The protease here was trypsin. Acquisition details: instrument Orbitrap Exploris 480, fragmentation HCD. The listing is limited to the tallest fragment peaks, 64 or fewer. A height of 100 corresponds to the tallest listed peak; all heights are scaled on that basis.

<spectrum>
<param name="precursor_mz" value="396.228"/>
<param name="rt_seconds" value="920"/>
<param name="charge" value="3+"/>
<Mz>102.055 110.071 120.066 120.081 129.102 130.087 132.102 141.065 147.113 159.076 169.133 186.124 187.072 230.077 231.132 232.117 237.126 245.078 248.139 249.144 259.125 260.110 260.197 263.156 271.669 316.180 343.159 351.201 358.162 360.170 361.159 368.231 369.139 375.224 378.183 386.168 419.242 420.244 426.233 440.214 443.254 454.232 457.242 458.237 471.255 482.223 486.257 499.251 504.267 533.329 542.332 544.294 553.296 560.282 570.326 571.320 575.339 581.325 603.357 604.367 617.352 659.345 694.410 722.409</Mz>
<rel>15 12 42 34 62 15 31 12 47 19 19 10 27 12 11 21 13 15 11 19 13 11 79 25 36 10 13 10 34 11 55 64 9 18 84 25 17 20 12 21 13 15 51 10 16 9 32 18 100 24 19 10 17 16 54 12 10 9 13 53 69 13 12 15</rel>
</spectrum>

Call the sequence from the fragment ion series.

The precursor has m/z 396.228 and charge 3+, which gives a neutral mass of 1185.662 Da.

y series, read from the C-terminus, starting from water plus a proton (19.018):
y1 147.113: +128.095 = K
y2 260.197: +113.084 = L/I
y3 375.224: +115.027 = D
y4 504.267: +129.043 = E
y5 617.352: +113.085 = L/I
What remains between the final y ion and the whole peptide (MH+)? 569.32 = a gap, left open

Beginning at a proton (1.007), read the b ions from the N-terminus:
b? 457.242: +456.235 = a gap, left open
b? 570.326: +113.084 = L/I

Reading, N- to C-terminus: {456.235}LLEDLK (unresolved stretches are given as masses). L = Leu or Ile.

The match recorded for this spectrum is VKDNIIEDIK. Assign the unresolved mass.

VKDN weighs 456.233, for the gap of 456.235.
The whole peptide comes to 1185.661 Da, against 1185.662 measured.

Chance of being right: 99%
Peak assignments: 102.055 is immonium E, 129.102 is y1-H2O, 130.087 is y1-NH3, 147.113 is y1, 260.197 is y2, 343.159 is internal-DNI, 358.162 is internal-IED, 375.224 is y3, 440.214 is b4-NH3, 457.242 is b4, 471.255 is y8-H2O^2+, 486.257 is y4-H2O, 504.267 is y4, 542.332 is a5, 553.296 is b5-NH3, 570.326 is b5, 617.352 is y5